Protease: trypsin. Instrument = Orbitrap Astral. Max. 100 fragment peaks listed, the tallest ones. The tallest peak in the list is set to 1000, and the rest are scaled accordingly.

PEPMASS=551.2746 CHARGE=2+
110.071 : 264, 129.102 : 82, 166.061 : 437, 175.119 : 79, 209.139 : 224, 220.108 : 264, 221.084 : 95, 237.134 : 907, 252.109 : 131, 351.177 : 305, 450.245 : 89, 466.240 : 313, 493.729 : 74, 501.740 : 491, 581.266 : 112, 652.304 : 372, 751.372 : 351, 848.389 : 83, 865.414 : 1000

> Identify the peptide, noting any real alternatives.
VHNVADAYGR
Probability correct: 0.99
Could also be: none found

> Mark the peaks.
{"110.071": "Imm-H", "175.119": "y1", "209.139": "a2", "237.134": "b2", "252.109": "internal HN", "351.177": "b3", "450.245": "b4", "466.240": "y4", "501.740": "y9^2+", "581.266": "y5", "652.304": "y6", "751.372": "y7", "848.389": "y8-17", "865.414": "y8"}

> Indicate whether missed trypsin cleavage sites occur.
It has none.

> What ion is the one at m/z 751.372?
The peak at m/z 751.372 is y7: the last 7 residues (VADAYGR), charge 1+.

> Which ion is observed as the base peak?
Ion y8 is the peak at m/z 865.414: the last 8 residues (NVADAYGR), charge 1+.